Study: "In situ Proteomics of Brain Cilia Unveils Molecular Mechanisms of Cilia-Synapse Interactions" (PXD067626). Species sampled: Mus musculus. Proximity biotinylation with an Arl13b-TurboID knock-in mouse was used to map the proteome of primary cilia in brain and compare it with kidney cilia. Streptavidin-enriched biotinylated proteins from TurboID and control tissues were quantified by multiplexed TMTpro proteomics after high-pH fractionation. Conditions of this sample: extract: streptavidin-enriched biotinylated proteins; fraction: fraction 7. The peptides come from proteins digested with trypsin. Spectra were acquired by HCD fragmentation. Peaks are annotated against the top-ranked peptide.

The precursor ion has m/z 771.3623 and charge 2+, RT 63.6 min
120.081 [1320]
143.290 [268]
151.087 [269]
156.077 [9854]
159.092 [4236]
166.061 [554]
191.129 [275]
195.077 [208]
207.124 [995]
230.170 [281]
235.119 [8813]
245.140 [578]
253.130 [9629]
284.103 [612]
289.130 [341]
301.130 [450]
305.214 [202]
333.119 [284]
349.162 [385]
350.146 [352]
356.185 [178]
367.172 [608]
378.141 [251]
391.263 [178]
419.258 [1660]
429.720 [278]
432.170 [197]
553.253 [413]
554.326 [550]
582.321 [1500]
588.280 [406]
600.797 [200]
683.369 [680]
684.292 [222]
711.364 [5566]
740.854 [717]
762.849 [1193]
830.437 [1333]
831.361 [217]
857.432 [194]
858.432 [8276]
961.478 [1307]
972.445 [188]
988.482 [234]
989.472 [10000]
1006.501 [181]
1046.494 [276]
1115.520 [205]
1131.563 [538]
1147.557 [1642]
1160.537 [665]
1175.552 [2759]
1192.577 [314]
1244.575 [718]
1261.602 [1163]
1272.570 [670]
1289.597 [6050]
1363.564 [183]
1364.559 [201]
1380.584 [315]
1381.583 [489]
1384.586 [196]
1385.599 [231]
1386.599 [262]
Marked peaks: y(1) +H = 156.077 | y(2) +P = 253.130 | y(3) +N = 367.172 | y(4) +W = 553.253 | y(5) +M = 684.292 | y(6) +F = 831.361 | b(1) +[+304.2071]-N = 419.258 | b(2) +Y = 582.321 | b(3) +E = 711.364 | b(4) +F = 858.432 | b(5) +M = 989.472 | b(6) +W = 1175.552 | b(7) +N = 1289.597 | y(2)-H2O = 235.119 | y(3)-H2O = 349.162 | y(3)-NH3 = 350.146 | b(5)-NH3 = 972.445 | b(7)-NH3 = 1272.570 | a(1) = 391.263 | a(2) = 554.326 | a(3) = 683.369 | a(4) = 830.437 | a(5) = 961.478 | a(6) = 1147.557 | a(7) = 1261.602 | parent-NH3^2+ = 762.849 | internal WN = 301.130 | internal MWN = 432.170 | imm(F) = 120.081 | imm(W) = 159.092 | whole tag = 305.214
Possible peptides:
* [+304.2071]-NYEFMWNPH, 99%
Mods: a TMTpro tag on the N-terminus
Theoretical neutral mass: 1540.7094 Da
Mass error: +0.4 ppm
Intensity explained: 87%
Backbone bonds with an ion: 8 of 8
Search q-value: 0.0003
Protein: Creatine kinase B-type (Ckb, Q04447)
Position in protein: 268-276
Taxon: Mus musculus
Measured neutral mass: 1540.710 Da